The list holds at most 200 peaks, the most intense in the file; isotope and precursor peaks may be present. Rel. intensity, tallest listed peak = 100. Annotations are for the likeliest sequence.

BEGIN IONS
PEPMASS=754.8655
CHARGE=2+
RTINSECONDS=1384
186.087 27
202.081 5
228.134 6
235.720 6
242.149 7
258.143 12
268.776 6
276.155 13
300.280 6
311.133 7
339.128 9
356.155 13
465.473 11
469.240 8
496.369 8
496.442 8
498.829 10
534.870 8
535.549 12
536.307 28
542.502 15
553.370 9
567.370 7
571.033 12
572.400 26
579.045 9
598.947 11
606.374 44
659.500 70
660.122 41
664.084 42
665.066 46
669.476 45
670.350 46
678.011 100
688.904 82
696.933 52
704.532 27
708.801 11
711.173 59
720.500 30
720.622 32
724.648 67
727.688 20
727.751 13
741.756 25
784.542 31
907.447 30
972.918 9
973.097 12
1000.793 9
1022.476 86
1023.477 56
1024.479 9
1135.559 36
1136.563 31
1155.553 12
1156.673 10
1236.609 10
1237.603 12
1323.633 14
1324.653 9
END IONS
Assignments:
186.09  b(2)
258.14  y(2)-H2O
276.16  y(2)
356.16  b(4)-H2O
469.24  b(5)-H2O
536.31  y(4)
907.45  y(7)
1022.48  y(8)
1023.48  y(8) M+1
1024.48  y(8) M+2
1135.56  y(9)
1136.56  y(9) M+1
1236.61  y(10)
1237.60  y(10) M+1
1323.63  y(11)
ID: ANSTLDNEQFLEK (0.99)
Modifications: none; Molecular formula: C64H101N17O25; Calculated monoisotopic mass: 1507.7155 Da; Mass error: +0.7 ppm; Share of listed intensity explained: 25%; Bonds covered: 7 of 12; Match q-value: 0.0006; From protein: Uncharacterized protein (SS50377_18679, V6LBK3); Location: 894-906; Organism: Spironucleus salmonicida; Order not shown by the fragments: A1-N2, N7-Q9, F10-L11, E12-K13

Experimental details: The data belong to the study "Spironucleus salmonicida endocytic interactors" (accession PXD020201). The sample under study is from Spironucleus salmonicida. Sample details: extract: native anti-HA co-immunoprecipitation eluate. Proteolysis was carried out with trypsin. The peptides were measured on Orbitrap Fusion Lumos.